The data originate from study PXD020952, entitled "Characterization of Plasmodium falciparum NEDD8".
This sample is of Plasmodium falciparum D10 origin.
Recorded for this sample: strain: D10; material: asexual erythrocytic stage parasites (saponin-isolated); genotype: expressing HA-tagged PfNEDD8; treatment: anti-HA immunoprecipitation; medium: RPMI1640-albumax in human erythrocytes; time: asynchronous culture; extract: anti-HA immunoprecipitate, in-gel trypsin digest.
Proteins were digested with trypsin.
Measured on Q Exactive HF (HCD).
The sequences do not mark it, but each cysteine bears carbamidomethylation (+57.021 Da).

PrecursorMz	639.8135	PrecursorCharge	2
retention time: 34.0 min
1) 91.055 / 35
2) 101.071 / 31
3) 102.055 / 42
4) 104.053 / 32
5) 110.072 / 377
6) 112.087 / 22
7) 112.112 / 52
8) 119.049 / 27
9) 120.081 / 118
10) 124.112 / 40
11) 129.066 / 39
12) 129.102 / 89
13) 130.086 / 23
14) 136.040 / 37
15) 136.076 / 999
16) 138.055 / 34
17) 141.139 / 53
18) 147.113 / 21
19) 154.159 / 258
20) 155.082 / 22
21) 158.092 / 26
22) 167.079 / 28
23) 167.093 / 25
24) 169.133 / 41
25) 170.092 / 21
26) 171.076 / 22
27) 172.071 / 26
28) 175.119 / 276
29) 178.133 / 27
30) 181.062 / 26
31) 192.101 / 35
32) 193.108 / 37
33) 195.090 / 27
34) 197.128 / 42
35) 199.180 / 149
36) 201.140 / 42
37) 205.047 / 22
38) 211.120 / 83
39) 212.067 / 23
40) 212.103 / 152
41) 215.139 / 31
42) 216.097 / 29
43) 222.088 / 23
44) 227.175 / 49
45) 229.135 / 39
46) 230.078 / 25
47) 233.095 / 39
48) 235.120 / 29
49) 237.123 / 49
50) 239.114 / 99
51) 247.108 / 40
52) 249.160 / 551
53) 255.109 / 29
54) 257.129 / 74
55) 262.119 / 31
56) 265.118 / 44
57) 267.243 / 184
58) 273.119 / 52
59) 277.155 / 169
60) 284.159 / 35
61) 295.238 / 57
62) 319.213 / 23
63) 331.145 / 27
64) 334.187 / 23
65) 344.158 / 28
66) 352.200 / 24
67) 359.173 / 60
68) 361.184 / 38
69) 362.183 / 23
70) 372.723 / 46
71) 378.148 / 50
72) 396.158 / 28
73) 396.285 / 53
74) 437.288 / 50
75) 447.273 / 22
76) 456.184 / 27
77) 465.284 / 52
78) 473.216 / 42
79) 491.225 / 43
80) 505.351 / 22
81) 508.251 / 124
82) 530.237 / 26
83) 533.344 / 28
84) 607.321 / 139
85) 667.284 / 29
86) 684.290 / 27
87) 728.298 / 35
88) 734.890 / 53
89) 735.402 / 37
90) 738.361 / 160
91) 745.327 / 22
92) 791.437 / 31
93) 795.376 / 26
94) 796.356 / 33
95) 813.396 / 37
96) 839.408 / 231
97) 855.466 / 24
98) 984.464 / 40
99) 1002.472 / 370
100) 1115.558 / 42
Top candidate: YLYTMVFADR
Confidence: confident, 99%
Other contenders: nothing close
PTMs: none; Elemental formula: C60H87N13O16S; Calculated monoisotopic mass: 1277.6114 Da; Precursor error: +0.8 ppm; Protein: 60S ribosomal protein L38 (PF3D7_1130100, Q8II62); Organism: Plasmodium falciparum; Measured neutral mass: 1277.612 Da; Order not shown by the fragments: A8-D9
Assignments: imm M at 104.053; imm R-NH3 at 112.087; imm F at 120.081; imm Y at 136.076; y(1)-NH3 at 158.092; y(1) at 175.119; internal TM at 233.095; internal YT-CO at 237.123; internal YT-H2O at 247.108; a(2) at 249.160; internal YT at 265.118; y(2)-NH3 at 273.119; b(2) at 277.155; y(3)-NH3 at 344.158; y(3) at 361.184; internal YTM-H2O at 378.148; internal YTM at 396.158; y(4)-NH3 at 491.225; y(4) at 508.251; y(5) at 607.321; y(6) at 738.361; y(7) at 839.408; y(8)-H2O at 984.464; y(8) at 1002.472; y(9) at 1115.558